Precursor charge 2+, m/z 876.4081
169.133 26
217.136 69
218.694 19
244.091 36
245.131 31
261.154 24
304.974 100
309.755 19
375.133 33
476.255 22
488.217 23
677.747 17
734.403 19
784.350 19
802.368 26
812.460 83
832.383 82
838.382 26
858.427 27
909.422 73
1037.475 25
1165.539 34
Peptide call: IMDQVQQASSTSSGANK [99%]
PTMs: none | Elemental formula: C69H118N22O29S | Precursor error: -7.9 ppm | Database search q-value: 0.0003 | Source protein: Adenomatous polyposis coli protein (Apc, Q61315) | Residues: 1744-1760 | Protein's organism: Mus musculus | Precursor neutral mass: 1750.802 Da | Residues whose order the peaks leave open: I1-M2, D3-Q4, S9-S12, S13-A15, N16-K17
Annotation: y2 at 261.154, y5 at 476.255, y9 at 838.382, y10 at 909.422, y11 at 1037.475, y12 at 1165.539, b2 at 245.131, b4 at 488.217, a2 at 217.136, internal-MDQ at 375.133

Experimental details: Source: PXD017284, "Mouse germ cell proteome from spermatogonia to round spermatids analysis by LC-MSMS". The specimen is from Mus musculus. The sample: material: male germ cells; fraction: fraction 2. The enzyme used for digestion was trypsin. Spectra were recorded on Q Exactive HF using HCD fragmentation.